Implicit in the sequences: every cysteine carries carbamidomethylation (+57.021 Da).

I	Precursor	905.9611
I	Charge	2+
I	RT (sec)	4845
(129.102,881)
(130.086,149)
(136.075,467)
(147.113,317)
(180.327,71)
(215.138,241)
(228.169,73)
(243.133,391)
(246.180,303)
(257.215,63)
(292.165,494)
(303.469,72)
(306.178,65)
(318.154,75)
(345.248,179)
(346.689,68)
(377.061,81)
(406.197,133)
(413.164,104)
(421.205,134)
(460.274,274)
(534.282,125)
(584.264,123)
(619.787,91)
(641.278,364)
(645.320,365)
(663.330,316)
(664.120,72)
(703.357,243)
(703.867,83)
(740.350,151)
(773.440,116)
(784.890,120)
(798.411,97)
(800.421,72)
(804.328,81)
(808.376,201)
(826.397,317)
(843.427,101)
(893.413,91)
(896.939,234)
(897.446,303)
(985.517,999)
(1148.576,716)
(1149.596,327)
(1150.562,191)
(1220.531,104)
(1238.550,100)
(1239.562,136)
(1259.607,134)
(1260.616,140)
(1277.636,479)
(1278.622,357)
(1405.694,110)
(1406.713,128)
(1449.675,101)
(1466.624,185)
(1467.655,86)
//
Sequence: ELYKEYPDEAIDVVK (very high, 99%)
PTMs: none | Monoisotopic mass: 1809.9036 Da | Share of listed intensity explained: 79% | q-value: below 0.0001 | Taxon: Bacillus atrophaeus
Explained peaks: 129.102 = y1-H2O, 130.086 = y1-NH3, 136.075 = Y immonium, 147.113 = y1, 215.138 = a2, 228.169 = y2-H2O, 243.133 = b2, 246.180 = y2, 292.165 = internal YK, 345.248 = y3, 406.197 = b3, 413.164 = internal PDEA, 421.205 = internal YKE, 460.274 = y4, 534.282 = b4, 584.264 = b9^2, 619.787 = b10^2, 641.278 = internal PDEAID, 645.320 = b5-H2O, 663.330 = b5, 703.357 = y12^2, 773.440 = y7, 784.890 = y13^2, 808.376 = b6-H2O, 826.397 = b6, 896.939 = p-H2O^2, 897.446 = p-NH3^2, 985.517 = y9, 1148.576 = y10, 1220.531 = b10-H2O, 1238.550 = b10, 1239.562 = b10+i, 1259.607 = y11-H2O, 1260.616 = y11-NH3, 1277.636 = y11, 1405.694 = y12

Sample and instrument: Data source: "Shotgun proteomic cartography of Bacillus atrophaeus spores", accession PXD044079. Sample species: Bacillus atrophaeus ATCC 9372. Sample details: strain: ATCC 9372; material: spores; extract: SDS-PAGE single band, trypsin digest. enzyme=trypsin. Acquisition instrument: Q Exactive HF.